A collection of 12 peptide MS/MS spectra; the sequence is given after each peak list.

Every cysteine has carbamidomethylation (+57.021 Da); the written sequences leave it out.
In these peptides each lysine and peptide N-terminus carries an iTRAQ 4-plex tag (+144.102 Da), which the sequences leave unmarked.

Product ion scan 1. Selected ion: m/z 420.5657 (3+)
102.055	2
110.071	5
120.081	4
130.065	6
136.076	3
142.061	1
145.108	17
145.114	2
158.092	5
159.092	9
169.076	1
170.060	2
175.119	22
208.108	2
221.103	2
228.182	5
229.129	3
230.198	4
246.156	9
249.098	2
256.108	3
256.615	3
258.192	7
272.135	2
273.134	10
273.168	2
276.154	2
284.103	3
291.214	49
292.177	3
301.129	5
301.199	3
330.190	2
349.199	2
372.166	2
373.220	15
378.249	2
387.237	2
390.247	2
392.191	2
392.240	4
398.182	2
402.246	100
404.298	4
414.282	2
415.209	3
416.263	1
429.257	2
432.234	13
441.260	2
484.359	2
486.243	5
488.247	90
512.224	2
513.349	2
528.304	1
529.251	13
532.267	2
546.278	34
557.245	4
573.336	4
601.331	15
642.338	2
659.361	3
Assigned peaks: y1 +R = 175.119, y2 +A = 246.156, y3 +W = 432.234, y4 +N = 546.278, y5 +I = 659.361, b1 +L = 258.192, b2 +D = 373.220, b3 +D = 488.247, b4 +L = 601.331, y1-NH3 = 158.092, y2-NH3 = 229.129, y3-NH3 = 415.209, y3-NH3++ = 208.108, y4-NH3 = 529.251, y5-NH3 = 642.338, a1 = 230.198, a4 = 573.336, internal-NW-CO = 273.134, internal-NW = 301.129, internal-NWA = 372.166, immonium W = 159.092, tag ion = 145.108
Rank 1: LDDLINWAR
ID confidence: almost certain, 99%
PTMs: only the fixed ones; Backbone bonds with an ion: 8 of 8

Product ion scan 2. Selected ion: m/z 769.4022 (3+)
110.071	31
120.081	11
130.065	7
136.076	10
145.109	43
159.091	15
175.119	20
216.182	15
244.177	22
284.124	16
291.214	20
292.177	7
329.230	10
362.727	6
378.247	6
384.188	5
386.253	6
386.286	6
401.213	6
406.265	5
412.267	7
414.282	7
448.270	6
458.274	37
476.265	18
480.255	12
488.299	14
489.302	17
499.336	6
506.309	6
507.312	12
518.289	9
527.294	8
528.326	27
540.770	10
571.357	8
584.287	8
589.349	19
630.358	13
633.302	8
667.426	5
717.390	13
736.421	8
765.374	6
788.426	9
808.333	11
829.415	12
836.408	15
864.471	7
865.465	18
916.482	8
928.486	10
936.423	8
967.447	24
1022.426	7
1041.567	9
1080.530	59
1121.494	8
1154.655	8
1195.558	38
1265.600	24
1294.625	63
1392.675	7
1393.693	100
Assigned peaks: y1 +R = 175.119, y6 = 630.358, y7 +S = 717.390, y8 +A = 788.426, y9 +Q = 916.482, b3 +MSL = 476.265, b4 +I = 589.349, b5 +F = 736.421, b6 +E = 865.465, a3 = 448.270, immonium F = 120.081, tag ion = 145.109
Rank 1: MSLIFEPADLEQASPATVSR
ID confidence: highly likely, 90%
PTMs: only the fixed ones; Backbone bonds with an ion: 9 of 19

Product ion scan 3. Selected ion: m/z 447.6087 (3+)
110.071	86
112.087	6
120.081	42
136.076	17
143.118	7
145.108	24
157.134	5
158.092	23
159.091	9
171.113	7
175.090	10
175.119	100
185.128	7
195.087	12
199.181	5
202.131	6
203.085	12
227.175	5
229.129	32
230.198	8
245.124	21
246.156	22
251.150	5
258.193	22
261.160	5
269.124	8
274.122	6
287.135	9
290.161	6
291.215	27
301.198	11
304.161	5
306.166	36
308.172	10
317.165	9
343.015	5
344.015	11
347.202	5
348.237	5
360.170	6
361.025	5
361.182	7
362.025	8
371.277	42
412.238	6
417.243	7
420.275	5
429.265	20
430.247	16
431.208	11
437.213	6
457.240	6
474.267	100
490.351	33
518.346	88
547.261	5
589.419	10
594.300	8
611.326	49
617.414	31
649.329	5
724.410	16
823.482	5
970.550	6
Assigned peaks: y1 +R = 175.119, y2 +E = 304.161, y3 +L = 417.243, y4 +G = 474.267, y5 +H = 611.326, y5++ = 306.166, y6 +L = 724.410, y7 +V = 823.482, y7++ = 412.238, y8 +F = 970.550, b1 +L = 258.193, b2 +L = 371.277, b3 +F = 518.346, b4 +V = 617.414, y1-NH3 = 158.092, y2-NH3 = 287.135, y4-NH3 = 457.240, y5-NH3 = 594.300, a1 = 230.198, a3 = 490.351, a4 = 589.419, internal-GL-CO = 143.118, internal-GL = 171.113, internal-HG = 195.087, internal-LH = 251.150, internal-LF = 261.160, internal-LHG = 308.172, internal-HGLE = 437.213, immonium H = 110.071, immonium R-NH3 = 112.087, immonium F = 120.081, tag ion = 145.108
Rank 1: LLFVLHGLER
ID confidence: almost certain, 99%
PTMs: only the fixed ones; Backbone bonds with an ion: 9 of 9

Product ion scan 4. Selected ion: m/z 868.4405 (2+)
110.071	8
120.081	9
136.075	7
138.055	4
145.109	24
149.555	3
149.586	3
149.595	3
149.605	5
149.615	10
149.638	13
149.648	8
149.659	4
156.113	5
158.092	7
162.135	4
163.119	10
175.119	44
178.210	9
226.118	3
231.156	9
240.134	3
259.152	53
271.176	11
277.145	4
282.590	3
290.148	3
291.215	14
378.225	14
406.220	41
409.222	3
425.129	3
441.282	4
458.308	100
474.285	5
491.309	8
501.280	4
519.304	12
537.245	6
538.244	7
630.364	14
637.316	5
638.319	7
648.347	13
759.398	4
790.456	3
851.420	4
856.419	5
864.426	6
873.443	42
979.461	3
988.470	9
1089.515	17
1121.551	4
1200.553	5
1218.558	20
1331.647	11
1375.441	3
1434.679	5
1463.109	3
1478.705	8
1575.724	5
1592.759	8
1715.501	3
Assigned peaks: y1 +R = 175.119, y4 +GIL = 458.308, b1 +N = 259.152, b2 +F = 406.220, b3 +I = 519.304, b4 +E = 648.347, b6 +TD = 864.426, y1-NH3 = 158.092, y2-NH3 = 271.176, y4-NH3 = 441.282, y11-NH3 = 1200.553, a1 = 231.156, a2 = 378.225, a3 = 491.309, immonium F = 120.081, tag ion = 145.109
Rank 1: NFIETDNEGNGILR
ID confidence: almost certain, 99%
PTMs: only the fixed ones; Backbone bonds with an ion: 7 of 13

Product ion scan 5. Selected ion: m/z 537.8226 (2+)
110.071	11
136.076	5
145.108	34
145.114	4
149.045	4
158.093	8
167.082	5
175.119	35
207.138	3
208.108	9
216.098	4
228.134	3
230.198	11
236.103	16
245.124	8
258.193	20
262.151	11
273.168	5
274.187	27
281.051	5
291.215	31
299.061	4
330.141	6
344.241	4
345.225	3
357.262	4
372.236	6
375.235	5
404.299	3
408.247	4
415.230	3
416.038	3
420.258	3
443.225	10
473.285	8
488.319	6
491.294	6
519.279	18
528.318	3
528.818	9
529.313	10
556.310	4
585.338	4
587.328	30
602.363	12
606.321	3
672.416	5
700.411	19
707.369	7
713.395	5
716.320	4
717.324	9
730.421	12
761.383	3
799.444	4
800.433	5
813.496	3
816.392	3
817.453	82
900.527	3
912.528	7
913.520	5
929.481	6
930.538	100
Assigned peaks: y1 +R = 175.119, y2 +S = 262.151, y3 +I = 375.235, y4 +L = 488.319, y5 +N = 602.363, y6 +Q = 730.421, y7 +S = 817.453, b1 +L = 258.193, b2 +S = 345.225, b3 +Q = 473.285, b4 +N = 587.328, b5 +L = 700.411, b6 +I = 813.496, b7 +S = 900.527, y1-NH3 = 158.093, y2-NH3 = 245.124, y5-NH3 = 585.338, y6-NH3 = 713.395, y7-H2O = 799.444, y7-NH3 = 800.433, a1 = 230.198, a5 = 672.416, precursor-H2O++ = 528.818, precursor-NH3++ = 529.313, internal-SQ = 216.098, internal-NL = 228.134, internal-SQN = 330.141, internal-SQNL = 443.225, tag ion = 145.108
Rank 1: LSQNLISR
ID confidence: almost certain, 99%
PTMs: only the fixed ones; Backbone bonds with an ion: 7 of 7

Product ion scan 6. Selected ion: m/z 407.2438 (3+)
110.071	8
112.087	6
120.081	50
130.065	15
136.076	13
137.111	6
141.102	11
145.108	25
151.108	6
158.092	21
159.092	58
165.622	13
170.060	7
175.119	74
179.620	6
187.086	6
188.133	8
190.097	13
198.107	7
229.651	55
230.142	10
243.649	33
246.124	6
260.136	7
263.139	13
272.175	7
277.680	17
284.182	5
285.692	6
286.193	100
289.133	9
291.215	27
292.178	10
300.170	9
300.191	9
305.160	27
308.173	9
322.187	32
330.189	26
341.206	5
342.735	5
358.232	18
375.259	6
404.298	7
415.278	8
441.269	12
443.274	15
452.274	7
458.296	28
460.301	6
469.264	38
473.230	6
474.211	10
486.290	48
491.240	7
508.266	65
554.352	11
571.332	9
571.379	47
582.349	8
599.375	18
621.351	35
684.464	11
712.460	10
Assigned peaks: y1 +R = 175.119, y2 +F = 322.187, y3 +W = 508.266, y4 +L = 621.351, b1++ +R = 151.108, b2 +G = 358.232, b2++ = 179.620, b3 +Q = 486.290, b3++ = 243.649, b4 +I = 599.375, b4++ = 300.191, b5 +L = 712.460, y1-NH3 = 158.092, y2-NH3 = 305.160, y3-NH3 = 491.240, y3-NH3++ = 246.124, b2-NH3 = 341.206, b3-NH3 = 469.264, b4-NH3 = 582.349, a3 = 458.296, a4 = 571.379, a5 = 684.464, internal-LW-CO = 272.175, internal-LW = 300.170, immonium R-NH3 = 112.087, immonium F = 120.081, immonium W = 159.092, tag ion = 145.108
Rank 1: RGQILWFR
ID confidence: almost certain, 99%
PTMs: only the fixed ones; Backbone bonds with an ion: 7 of 7

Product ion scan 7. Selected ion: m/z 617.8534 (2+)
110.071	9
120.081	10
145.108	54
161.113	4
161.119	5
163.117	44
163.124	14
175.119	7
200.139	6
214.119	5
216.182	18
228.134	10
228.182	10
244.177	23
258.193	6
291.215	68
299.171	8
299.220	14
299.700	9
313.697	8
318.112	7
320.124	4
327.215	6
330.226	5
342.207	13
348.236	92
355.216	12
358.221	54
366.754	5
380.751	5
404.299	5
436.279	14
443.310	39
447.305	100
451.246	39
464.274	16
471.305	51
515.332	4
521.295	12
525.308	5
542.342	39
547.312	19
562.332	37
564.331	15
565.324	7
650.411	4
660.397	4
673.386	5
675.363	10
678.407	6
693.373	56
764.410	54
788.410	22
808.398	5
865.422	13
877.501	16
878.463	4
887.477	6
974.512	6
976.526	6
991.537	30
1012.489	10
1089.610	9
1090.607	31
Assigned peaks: y1 +K = 291.215, y2 +G = 348.236, y3 +V = 447.305, y4 +D = 562.332, y5 +M = 693.373, y6 +A = 764.410, y7 +L = 877.501, y8 +N = 991.537, b1 +V = 244.177, b2 +N = 358.221, b3 +L = 471.305, b4 +A = 542.342, b5 +M = 673.386, b6 +D = 788.410, b7 +V = 887.477, y5-H2O = 675.363, y8-NH3 = 974.512, a1 = 216.182, a2 = 330.226, a3 = 443.310, internal-NL-CO = 200.139, internal-NL = 228.134, internal-NLA = 299.171, internal-AMD = 318.112, tag ion = 145.108
Rank 1: VNLAMDVGK
ID confidence: almost certain, 99%
PTMs: only the fixed ones; Backbone bonds with an ion: 8 of 8

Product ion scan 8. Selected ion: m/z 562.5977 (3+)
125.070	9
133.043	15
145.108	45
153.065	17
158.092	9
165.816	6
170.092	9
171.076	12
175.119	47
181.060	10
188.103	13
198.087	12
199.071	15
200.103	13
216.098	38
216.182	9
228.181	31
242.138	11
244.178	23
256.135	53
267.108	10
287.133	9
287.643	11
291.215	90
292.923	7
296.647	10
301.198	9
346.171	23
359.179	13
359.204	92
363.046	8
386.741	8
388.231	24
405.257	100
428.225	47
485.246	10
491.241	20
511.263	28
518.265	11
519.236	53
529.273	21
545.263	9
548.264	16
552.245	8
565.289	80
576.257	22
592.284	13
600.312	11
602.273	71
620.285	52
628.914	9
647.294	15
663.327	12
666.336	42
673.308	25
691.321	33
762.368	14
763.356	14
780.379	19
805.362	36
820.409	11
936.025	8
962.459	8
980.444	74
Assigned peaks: y1 +K = 291.215, y2 +N = 405.257, y3 +C = 565.289, y4 +T = 666.336, y5 +N = 780.379, b1 +V = 244.178, b2 +D = 359.204, b3 +C = 519.236, b4 +T = 620.285, b5 +A = 691.321, b6 +N = 805.362, y2-NH3 = 388.231, y3-NH3 = 548.264, y5-H2O = 762.368, y5-NH3 = 763.356, b4-H2O = 602.273, b5-H2O = 673.308, a1 = 216.182, a3 = 491.241, a4 = 592.284, a5 = 663.327, internal-NT-CO = 188.103, internal-NT-H2O = 198.087, internal-NT = 216.098, internal-TAN = 287.133, immonium C(cam) = 133.043, tag ion = 145.108
Rank 1: VDCTANTNTCNK
ID confidence: almost certain, 99%
PTMs: only the fixed ones; Backbone bonds with an ion: 11 of 11

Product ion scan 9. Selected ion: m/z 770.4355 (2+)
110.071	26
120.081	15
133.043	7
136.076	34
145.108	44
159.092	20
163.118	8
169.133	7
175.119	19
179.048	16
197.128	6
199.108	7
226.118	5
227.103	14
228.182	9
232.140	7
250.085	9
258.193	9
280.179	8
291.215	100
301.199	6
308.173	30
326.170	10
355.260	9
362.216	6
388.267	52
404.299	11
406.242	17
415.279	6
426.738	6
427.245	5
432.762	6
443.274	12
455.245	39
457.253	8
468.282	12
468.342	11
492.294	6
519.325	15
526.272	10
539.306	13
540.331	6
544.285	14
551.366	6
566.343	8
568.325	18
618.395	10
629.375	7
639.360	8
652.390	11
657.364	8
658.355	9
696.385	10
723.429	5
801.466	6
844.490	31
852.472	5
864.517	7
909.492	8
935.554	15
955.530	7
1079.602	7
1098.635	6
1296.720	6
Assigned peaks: y1 +K = 291.215, y2 +D = 406.242, y3 +L = 519.325, y4 +V = 618.395, y6 +PE = 844.490, b1 +Y = 308.173, b2 +F = 455.245, b3 +L = 568.325, b4 +Q = 696.385, y7-NH3 = 955.530, a1 = 280.179, a2 = 427.245, a3 = 540.331, internal-PEV = 326.170, immonium F = 120.081, immonium Y = 136.076, tag ion = 145.108
Rank 1: YFLQPEVLDK
ID confidence: almost certain, 99%
PTMs: only the fixed ones; Backbone bonds with an ion: 8 of 9

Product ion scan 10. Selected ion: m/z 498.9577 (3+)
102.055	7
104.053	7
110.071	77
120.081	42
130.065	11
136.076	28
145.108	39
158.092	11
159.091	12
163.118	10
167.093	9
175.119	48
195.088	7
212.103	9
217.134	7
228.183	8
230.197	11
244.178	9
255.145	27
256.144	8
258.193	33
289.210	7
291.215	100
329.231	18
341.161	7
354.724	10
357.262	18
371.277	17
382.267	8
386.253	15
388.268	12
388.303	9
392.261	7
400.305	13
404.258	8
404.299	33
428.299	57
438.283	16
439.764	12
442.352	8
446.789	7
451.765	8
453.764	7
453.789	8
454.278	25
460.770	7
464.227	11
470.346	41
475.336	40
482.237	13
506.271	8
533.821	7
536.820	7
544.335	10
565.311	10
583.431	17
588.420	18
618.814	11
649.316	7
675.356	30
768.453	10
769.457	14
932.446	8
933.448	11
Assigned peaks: y1 +K = 291.215, y2 +Y = 454.278, b1 +V = 244.178, b2 +L = 357.262, b3 +L = 470.346, b4 +L = 583.431, y3-H2O = 565.311, y4-NH3++ = 341.161, a3 = 442.352, immonium E = 102.055, immonium Y = 136.076, tag ion = 145.108
Rank 1: VLLLVDDEYK
ID confidence: almost certain, 99%
PTMs: only the fixed ones; Backbone bonds with an ion: 6 of 9

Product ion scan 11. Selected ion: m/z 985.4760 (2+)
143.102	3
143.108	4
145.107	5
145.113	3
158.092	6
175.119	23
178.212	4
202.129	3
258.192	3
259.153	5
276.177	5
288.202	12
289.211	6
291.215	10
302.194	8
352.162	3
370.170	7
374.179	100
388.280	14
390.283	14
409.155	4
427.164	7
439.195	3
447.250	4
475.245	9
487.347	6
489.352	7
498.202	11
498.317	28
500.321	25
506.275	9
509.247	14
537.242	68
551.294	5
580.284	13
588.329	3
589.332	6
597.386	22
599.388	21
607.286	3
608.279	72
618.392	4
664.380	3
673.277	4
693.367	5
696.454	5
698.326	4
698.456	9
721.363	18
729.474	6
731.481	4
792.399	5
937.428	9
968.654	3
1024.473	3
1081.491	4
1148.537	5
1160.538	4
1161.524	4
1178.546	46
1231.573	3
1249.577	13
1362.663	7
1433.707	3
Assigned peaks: y1 +R = 175.119, y2 +L = 288.202, y4 +MS = 506.275, y9 = 1024.473, y10 +G = 1081.491, y11 +P = 1178.546, y12 +A = 1249.577, y13 +L = 1362.663, y14 +A = 1433.707, b1 +G = 202.129, b2 +G = 259.153, b3 +D = 374.179, b4 +Y = 537.242, b5 +A = 608.279, b6 +L = 721.363, b7 +A = 792.399, y1-NH3 = 158.092, y11-H2O = 1160.538, y11-NH3 = 1161.524, b12-NH3 = 1231.573, a4 = 509.247, a5 = 580.284, a6 = 693.367, internal-PGSQ = 370.170
Rank 1: GGDYALAPGSQSSEMSLR
ID confidence: almost certain, 99%
PTMs: only the fixed ones; Backbone bonds with an ion: 12 of 17

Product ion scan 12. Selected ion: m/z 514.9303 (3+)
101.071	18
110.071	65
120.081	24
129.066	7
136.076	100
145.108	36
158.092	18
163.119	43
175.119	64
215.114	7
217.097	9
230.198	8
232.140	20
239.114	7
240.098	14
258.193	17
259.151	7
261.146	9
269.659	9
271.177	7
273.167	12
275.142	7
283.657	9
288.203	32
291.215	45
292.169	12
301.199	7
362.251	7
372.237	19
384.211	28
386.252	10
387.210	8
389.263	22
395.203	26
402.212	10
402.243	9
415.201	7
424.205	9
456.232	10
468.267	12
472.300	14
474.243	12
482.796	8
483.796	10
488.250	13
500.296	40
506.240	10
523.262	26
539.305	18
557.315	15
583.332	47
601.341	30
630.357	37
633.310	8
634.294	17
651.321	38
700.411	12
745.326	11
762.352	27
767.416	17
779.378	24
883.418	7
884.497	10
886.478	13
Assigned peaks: y1 +R = 175.119, y2 +G = 232.140, y3 +Y = 395.203, y4 +Q = 523.262, y5 +Q = 651.321, y6 +Q = 779.378, b1 +I = 258.193, b2 +N = 372.237, b3 +Q = 500.296, b4 +T = 601.341, y1-NH3 = 158.092, y2-NH3 = 215.114, y4-NH3 = 506.240, y5-NH3 = 634.294, y6-NH3 = 762.352, b4-H2O = 583.332, a1 = 230.198, a3 = 472.300, immonium Q = 101.071, immonium Y = 136.076, tag ion = 145.108
Rank 1: INQTYQQQYGR
ID confidence: almost certain, 99%
PTMs: only the fixed ones; Backbone bonds with an ion: 10 of 10

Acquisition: Sample source (organism): Mus musculus. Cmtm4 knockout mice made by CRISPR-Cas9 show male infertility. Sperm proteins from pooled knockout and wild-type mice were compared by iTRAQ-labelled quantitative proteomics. The sample: material: sperm; itraq mix: Cmtm4 knockout and wild type. The proteins had been digested by trypsin. The experiment used Q Exactive as its mass spectrometer.